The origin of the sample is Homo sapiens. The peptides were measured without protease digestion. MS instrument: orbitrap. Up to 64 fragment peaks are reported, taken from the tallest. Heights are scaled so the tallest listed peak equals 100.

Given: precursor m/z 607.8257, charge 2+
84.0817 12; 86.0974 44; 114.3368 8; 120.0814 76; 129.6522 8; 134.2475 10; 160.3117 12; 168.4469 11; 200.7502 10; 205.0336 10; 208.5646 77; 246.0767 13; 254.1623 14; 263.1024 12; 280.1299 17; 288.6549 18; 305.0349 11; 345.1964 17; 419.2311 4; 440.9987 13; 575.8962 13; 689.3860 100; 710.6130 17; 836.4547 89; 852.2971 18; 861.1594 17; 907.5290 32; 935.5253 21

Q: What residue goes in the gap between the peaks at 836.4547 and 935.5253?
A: The difference is 99.0706, which corresponds to valine (V), residue mass 99.0684.

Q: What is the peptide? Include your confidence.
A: {"RPHNAIFVNF": 0.99}

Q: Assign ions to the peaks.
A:
86.10	imm L/I
120.08	imm F
254.16	b2
263.10	y2-NH3
280.13	y2
288.65	b5++
345.20	b6++
689.39	b6
836.45	b7
907.53	a8
935.53	b8

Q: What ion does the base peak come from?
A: mz=689.3860; ion=b6; description=the first 6 residues (RPHNAI), charge 1+